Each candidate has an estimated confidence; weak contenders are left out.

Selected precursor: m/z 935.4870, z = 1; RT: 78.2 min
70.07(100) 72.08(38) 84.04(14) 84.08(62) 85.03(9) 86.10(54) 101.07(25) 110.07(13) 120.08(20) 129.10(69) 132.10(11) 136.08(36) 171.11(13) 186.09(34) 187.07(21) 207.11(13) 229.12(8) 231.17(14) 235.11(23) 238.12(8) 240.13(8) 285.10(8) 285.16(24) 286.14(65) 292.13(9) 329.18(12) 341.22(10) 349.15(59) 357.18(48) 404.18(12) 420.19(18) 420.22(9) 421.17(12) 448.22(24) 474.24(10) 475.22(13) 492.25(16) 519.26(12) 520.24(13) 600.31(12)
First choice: GEVAYGQVL - 0.99
Modifications: none
Monoisotopic mass: 934.4760 Da
Bond coverage: 6 of 8
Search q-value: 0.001
Protein's organism: Homo sapiens
Residues whose order the peaks leave open: G1-E2, G6-Q7
Fragment ions: 132.10 is y1+ | 231.17 is y2+ | 187.07 is b2+ | 286.14 is b3+ | 357.18 is b4+ | 520.24 is b5+ | 341.22 is y3-H2O+ | 329.18 is a4+ | 492.25 is a5+ | 285.16 is internal GQV | 292.13 is internal AYG | 349.15 is internal YGQ | 420.19 is internal AYGQ | 448.22 is internal YGQV | 72.08 is imm V | 84.04 is imm E-H2O | 86.10 is imm L/I | 101.07 is imm Q | 136.08 is imm Y

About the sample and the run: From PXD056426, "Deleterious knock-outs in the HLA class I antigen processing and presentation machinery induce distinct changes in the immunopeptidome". organism=Homo sapiens. The spectra come from peptides that were not subjected to protease digestion. Data were collected with HCD fragmentation on Q Exactive HF.